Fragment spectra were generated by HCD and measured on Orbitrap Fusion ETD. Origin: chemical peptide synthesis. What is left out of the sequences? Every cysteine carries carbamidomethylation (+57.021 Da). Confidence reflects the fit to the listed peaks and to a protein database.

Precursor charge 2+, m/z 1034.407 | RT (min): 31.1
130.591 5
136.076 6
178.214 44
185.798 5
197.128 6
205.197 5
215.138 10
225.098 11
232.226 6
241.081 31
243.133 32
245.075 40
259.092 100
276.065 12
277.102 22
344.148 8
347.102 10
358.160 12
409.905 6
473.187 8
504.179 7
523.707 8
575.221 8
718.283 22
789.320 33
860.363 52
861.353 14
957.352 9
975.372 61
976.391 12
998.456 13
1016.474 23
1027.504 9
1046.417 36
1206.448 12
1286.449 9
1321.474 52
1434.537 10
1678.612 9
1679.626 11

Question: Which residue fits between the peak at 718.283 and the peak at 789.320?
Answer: The gap amounts to 71.037; the matching residue is alanine (A) at residue mass 71.037.

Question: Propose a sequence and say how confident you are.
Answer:
1. HSYSQDAADACDIDEIEE (confidence 99%)

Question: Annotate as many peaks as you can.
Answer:
Imm-Y	136.076
int EI-CO	215.138
b(2)	225.098
int EI	243.133
int DE	245.075
y(2)-H2O	259.092
int CD	276.065
y(2)	277.102
int DID	344.148
int DAC	347.102
int IDE	358.160
int DIDE	473.187
int CDID	504.179
b(10)++	523.707
b(6)	718.283
b(7)	789.320
b(8)	860.363
b(8) 13C	861.353
b(9)-H2O	957.352
b(9)	975.372
b(9) 13C	976.391
b(10)	1046.417
b(11)	1206.448
b(12)	1321.474
b(13)	1434.537
b(15)	1678.612
b(15) 13C	1679.626

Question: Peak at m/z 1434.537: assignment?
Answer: m/z 1434.537 is due to b(13), that is, the first 13 residues (HSYSQDAADACDI), charge 1+.

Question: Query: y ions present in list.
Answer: y2.